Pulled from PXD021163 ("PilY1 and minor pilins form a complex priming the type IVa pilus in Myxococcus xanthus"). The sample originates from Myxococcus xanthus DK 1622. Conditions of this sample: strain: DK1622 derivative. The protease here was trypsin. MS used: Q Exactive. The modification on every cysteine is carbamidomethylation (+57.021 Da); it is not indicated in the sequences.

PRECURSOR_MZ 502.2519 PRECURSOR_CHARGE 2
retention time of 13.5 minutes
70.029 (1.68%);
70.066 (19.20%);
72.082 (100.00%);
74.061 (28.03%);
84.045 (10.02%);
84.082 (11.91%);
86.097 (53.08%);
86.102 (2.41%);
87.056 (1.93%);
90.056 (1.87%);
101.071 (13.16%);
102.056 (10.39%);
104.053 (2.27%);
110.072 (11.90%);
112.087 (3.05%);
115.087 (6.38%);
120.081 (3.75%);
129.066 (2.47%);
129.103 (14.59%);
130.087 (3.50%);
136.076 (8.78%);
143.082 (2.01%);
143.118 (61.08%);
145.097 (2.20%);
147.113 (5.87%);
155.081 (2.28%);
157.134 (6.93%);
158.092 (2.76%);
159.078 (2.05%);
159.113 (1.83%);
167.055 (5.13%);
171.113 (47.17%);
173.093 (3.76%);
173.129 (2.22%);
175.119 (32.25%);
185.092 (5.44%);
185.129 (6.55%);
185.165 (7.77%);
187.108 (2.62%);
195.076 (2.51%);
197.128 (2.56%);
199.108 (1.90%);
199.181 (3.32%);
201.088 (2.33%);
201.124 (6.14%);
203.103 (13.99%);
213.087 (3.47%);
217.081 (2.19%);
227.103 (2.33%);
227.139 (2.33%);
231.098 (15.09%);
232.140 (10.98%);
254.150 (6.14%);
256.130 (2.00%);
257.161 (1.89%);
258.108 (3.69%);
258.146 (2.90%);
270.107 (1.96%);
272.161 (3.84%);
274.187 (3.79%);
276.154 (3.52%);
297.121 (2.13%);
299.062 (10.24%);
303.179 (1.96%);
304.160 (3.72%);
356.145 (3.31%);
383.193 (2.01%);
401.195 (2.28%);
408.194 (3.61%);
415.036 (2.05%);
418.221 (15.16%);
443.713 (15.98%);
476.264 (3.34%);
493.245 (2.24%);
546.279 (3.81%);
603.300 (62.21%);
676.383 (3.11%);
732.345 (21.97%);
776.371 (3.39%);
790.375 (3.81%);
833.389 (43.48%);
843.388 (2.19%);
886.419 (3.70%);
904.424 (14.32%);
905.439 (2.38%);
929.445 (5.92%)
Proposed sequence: VATEGQWGR, 0.99
PTMs: none; Chemical formula: C43H66N14O14; Theoretical neutral mass: 1002.4883 Da; Precursor error: +0.9 ppm; Explained intensity: 66%; Backbone bonds with an ion: 8 of 8; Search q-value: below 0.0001; Stretches of unproven order: none
Fragment matches: 72.082 = imm(V), 603.300 = y5, 143.118 = a2, 171.113 = b2, 833.389 = y7, 175.119 = y1, 74.061 = imm(T), 732.345 = y6, 443.713 = y8-H2O++, 418.221 = y3, 231.098 = internal TE, 904.424 = y8, 203.103 = internal TE-CO, 101.071 = imm(Q), 232.140 = y2, 102.056 = imm(E), 84.045 = imm(E-H2O), 254.150 = b3-H2O, 272.161 = b3, 546.279 = y4, 173.093 = internal AT, 886.419 = y8-H2O, 408.194 = y7-H2O++, 213.087 = internal TE-H2O, 112.087 = imm(R-NH3), 158.092 = y1-NH3, 401.195 = y3-NH3, 155.081 = internal AT-H2O, 493.245 = precursor-H2O++, 145.097 = internal AT-CO, 383.193 = b4-H2O